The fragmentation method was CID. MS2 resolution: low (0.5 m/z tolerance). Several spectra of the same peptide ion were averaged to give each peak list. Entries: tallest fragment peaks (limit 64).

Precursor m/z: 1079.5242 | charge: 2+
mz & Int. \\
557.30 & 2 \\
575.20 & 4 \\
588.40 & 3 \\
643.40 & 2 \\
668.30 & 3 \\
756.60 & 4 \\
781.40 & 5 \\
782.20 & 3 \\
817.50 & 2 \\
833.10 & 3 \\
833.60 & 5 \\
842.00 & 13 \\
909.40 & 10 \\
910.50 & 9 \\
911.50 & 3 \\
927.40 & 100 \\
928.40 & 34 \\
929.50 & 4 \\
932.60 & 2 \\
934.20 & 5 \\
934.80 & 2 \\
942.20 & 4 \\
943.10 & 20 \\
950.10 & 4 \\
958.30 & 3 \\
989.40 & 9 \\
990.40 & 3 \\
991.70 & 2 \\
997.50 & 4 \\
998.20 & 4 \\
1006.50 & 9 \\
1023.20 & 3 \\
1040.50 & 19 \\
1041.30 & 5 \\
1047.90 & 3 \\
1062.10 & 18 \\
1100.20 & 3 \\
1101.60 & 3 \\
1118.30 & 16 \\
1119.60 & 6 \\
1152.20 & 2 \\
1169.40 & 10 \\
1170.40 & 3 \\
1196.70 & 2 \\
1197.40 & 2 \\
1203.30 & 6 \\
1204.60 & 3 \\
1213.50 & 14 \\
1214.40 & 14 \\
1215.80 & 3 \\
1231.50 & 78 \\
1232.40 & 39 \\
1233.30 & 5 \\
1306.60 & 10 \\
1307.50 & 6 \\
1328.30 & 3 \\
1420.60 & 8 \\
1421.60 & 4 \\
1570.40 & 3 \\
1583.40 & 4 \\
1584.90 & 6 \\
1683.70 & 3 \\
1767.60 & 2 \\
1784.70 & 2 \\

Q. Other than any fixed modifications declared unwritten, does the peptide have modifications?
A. No modification to report.

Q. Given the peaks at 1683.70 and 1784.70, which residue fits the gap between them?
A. Gap: 101.00 | Match: threonine (T) | Residue mass: 101.05

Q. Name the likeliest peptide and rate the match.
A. GTDSDVYNHEIPGGQLTNLK
Certainty: 0.99

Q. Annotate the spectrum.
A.
b6: 575.20
y5: 588.40
y15^2+: 842.00
y9-H2O: 909.40
y9: 927.40
y9 13C: 928.40
y17^2+: 943.10
b9: 989.40
b9 13C: 990.40
b19^2+: 1006.50
y10: 1040.50
y10 13C: 1041.30
b10: 1118.30
y11: 1169.40
y11 13C: 1170.40
b11-H2O: 1213.50
b11-NH3: 1214.40
b11: 1231.50
b11 13C: 1232.40
y12: 1306.60
y12 13C: 1307.50
y13: 1420.60
y13 13C: 1421.60
b16: 1683.70
b17-NH3: 1767.60
b17: 1784.70

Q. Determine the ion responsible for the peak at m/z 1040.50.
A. At m/z 1040.50 the ion is y10, which denotes the last 10 residues (IPGGQLTNLK), charge 1+.

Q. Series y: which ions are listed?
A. y5, y9, y10, y11, y12, y13, y15 and y17.

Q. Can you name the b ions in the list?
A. b6, b9, b10, b11, b16, b17 and b19.